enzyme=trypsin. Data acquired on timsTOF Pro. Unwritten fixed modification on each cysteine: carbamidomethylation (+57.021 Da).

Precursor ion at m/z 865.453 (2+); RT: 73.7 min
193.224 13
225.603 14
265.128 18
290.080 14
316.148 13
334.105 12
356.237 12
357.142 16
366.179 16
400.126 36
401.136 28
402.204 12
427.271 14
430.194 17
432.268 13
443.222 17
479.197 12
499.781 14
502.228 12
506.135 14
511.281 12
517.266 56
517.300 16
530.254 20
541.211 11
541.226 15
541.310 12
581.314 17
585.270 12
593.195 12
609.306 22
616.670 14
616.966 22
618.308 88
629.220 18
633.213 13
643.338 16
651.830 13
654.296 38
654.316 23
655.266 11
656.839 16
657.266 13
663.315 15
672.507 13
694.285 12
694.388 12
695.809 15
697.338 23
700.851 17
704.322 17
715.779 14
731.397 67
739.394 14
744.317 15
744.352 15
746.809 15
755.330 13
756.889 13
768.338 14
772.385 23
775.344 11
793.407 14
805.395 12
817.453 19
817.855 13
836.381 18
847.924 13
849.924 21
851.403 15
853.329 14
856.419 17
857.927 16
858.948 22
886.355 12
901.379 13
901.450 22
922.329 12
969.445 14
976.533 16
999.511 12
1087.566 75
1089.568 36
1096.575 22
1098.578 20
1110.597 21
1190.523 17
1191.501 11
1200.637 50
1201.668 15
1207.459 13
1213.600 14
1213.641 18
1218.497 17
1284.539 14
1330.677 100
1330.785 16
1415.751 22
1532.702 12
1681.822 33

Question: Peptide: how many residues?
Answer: Peptide length = 16 residues.

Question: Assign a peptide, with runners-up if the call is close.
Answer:
#1 SLNSQIENLLTPEGSK [near certain, 99%]

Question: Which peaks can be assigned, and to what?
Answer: 517.266 y5, 618.308 y6, 731.397 y7, 1087.566 y10, 1200.637 y11, 1415.751 y13, 402.204 b4, 530.254 b5, 643.338 b6, 772.385 b7, 999.511 b9, 1213.641 b11, 756.889 y14-NH3++, 443.222 int LNSQ

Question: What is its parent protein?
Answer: Collagen alpha-2(I) chain (col1a2, O93484, Oncorhynchus mykiss), residues 1131 to 1146 (other genes whose proteins hold it: 18).

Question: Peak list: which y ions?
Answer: y5, y6, y7, y10, y11 and y13.